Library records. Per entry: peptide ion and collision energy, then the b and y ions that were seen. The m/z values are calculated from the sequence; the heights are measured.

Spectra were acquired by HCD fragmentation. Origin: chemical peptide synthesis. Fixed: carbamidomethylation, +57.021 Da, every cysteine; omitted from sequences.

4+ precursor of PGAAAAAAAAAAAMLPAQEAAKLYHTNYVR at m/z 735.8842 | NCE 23
155.081 | 1.5 b2
175.119 | 2.1 y1
226.119 | 3.9 b3
297.156 | 4.1 b4
326.674 | 11.9 y5++
368.193 | 5.3 b5
439.230 | 3.2 b6
510.267 | 3.7 b7
581.304 | 6.0 b8
587.641 | 23.0 y15+++
625.336 | 7.3 y16+++
652.341 | 10.7 y5
668.362 | 5.9 y11++
669.016 | 4.3 y17+++
692.695 | 7.1 y18+++
716.374 | 7.6 y19+++
723.378 | 10.4 b10
740.053 | 4.7 y20+++
789.400 | 4.2 y6
794.416 | 10.0 b11
797.414 | 5.4 b26+++
832.431 | 2.7 y14++
834.769 | 3.5 y24+++
835.429 | 4.5 b27+++
858.448 | 4.3 y25+++
865.453 | 6.9 b12
880.958 | 100.0 y15++
936.490 | 17.9 b13
937.500 | 28.9 y16++
938.491 | 12.7 b22++
1003.020 | 21.9 y17++
1038.538 | 15.0 y18++
1067.530 | 10.3 b14
1074.057 | 11.4 y19++
1109.576 | 5.6 y20++
1180.613 | 3.0 y22++
1180.614 | 3.0 b15

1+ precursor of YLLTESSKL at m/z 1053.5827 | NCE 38
260.197 | 18.3 y2
277.155 | 100.0 b2
347.229 | 7.5 y3
390.239 | 9.8 b3
491.286 | 8.1 b4
563.304 | 8.3 y5
664.351 | 14.6 y6

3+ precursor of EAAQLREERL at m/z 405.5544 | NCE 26
132.102 | 3.1 y1
201.087 | 1.0 b2
288.203 | 1.5 y2
351.698 | 27.3 y5++
408.240 | 77.4 y6++
417.246 | 5.1 y3
472.270 | 57.3 y7++
507.788 | 100.0 y8++
543.307 | 19.4 y9++
546.288 | 3.1 y4

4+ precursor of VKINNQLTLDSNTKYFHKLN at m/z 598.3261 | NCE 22
133.061 | 33.5 y1
228.171 | 5.6 b2
256.153 | 0.8 y4++
285.174 | 2.4 b5++
341.255 | 1.1 b3
349.203 | 21.9 b6++
374.240 | 1.1 y3
405.745 | 12.3 b7++
417.888 | 2.1 y10+++
455.298 | 1.3 b4
456.269 | 13.7 b8++
493.925 | 7.0 y12+++
511.299 | 1.7 y4
527.607 | 19.3 y13+++
570.325 | 4.3 b10++
578.312 | 1.3 b15+++
582.812 | 4.5 y9++
607.988 | 2.4 y15+++
626.328 | 15.4 y10++
627.335 | 3.1 b16+++
658.367 | 1.5 y5
683.841 | 39.7 y11++
684.017 | 2.3 y17+++
697.399 | 24.0 b6
715.720 | 6.7 b18+++
721.711 | 9.0 y18+++
740.383 | 47.7 y12++
764.410 | 3.9 y19+++
790.907 | 100.0 y13++
810.483 | 8.8 b7
847.449 | 22.6 y14++
911.531 | 6.2 b8

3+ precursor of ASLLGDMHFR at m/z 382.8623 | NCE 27
159.076 | 19.2 b2
175.119 | 11.2 y1
230.127 | 10.5 y3++
272.160 | 3.6 b3
295.647 | 23.8 y4++
322.187 | 22.0 y2
353.160 | 13.4 y5++
381.671 | 68.7 y6++
438.213 | 80.9 y7++
459.246 | 27.3 y3
494.755 | 7.5 y8++
538.271 | 2.9 y9++
590.287 | 33.1 y4
705.314 | 15.4 y5
762.335 | 100.0 y6
875.419 | 30.9 y7